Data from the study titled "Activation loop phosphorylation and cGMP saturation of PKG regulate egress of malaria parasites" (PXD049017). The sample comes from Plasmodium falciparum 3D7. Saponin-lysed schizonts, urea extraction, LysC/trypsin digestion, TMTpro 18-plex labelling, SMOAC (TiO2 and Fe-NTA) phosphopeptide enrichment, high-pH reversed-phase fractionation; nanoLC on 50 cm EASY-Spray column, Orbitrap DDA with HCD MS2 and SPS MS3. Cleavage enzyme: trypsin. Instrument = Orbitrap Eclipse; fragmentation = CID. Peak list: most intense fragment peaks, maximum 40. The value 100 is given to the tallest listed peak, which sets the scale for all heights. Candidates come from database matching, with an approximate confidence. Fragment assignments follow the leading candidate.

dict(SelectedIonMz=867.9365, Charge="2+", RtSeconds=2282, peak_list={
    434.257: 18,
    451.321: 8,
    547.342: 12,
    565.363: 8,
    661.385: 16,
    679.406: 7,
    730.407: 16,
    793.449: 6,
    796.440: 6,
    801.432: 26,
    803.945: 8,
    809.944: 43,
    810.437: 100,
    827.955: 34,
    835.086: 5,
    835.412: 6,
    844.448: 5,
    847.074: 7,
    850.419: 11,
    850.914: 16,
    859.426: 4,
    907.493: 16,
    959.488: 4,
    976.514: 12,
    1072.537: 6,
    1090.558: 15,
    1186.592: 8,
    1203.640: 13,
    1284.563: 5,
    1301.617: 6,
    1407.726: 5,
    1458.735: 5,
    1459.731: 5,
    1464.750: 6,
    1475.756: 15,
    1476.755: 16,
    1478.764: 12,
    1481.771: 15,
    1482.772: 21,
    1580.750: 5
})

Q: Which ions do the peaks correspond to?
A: 451.321 y1; 565.363 y2; 679.406 y3; 793.449 y4; 907.493 y5; 1301.617 y8; 434.257 b1; 547.342 b2; 661.385 b3; 1284.563 b8; 976.514 y6-H3PO4; 1090.558 y7-H3PO4; 1203.640 y8-H3PO4; 730.407 b4-H3PO4; 844.448 b5-H3PO4; 1072.537 b7-H3PO4; 859.426 p-NH3^2

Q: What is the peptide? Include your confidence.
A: [+304.2071]-ELNS[+79.9663]NNNNK[+304.2071] (0.99)